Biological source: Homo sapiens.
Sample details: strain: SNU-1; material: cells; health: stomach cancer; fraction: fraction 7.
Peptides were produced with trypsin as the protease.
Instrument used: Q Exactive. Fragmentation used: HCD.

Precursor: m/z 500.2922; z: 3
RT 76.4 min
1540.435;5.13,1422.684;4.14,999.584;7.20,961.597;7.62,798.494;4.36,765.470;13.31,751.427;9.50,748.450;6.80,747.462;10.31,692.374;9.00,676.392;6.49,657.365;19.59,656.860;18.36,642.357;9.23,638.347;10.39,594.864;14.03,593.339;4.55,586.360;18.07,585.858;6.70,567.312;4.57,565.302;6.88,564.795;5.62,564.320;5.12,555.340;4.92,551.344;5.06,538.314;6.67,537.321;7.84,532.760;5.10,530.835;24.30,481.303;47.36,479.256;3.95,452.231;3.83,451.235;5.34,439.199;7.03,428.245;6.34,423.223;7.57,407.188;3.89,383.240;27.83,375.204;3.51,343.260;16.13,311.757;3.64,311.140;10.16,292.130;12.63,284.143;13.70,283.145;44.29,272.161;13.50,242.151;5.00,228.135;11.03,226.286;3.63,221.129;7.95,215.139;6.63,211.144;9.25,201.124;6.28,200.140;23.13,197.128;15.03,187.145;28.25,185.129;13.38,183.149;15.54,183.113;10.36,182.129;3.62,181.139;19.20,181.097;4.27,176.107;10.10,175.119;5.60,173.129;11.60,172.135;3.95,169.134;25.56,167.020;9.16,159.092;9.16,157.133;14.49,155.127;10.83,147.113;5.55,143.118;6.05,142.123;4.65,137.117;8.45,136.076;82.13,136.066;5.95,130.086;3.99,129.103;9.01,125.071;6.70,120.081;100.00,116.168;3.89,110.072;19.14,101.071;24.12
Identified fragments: 120.081 = imm F; 136.076 = imm Y; 481.303 = y8++; 283.145 = a2; 383.240 = y6++; 169.134 = int VP-CO; 530.835 = y9++; 101.071 = imm Q; 200.140 = int QV-CO; 181.139 = y1; 586.360 = y10-NH3++; 343.260 = y2; 183.149 = int PL-CO; 197.128 = int VP; 594.864 = y10++; 765.470 = y6; 292.130 = int YQ; 228.135 = int QV; 747.462 = y6-H2O; 311.140 = b2; 211.144 = int PL; 537.321 = y4-H2O; 961.597 = y8; 423.223 = int PLPD; 439.199 = b3; 748.450 = y6-NH3; 585.858 = y10-H2O++; 538.314 = y4-NH3; 676.392 = y11++; 555.340 = y4; 172.135 = y2++
Putative peptide: FYQVPVPLPDR(+6.02)R(+6.02), 99%
Molecular formula: C58[13C]12H107N19O17 | Calculated mass: 1497.8495 Da | Explained intensity: 60% | Bonds covered: 8 of 11 | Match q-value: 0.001 | From protein: Small ribosomal subunit protein uS7m (MRPS7, Q9Y2R9) | Location: 167-178 | Species: Homo sapiens | Stretches of unproven order: P5-V6, P7-L8, P9-D10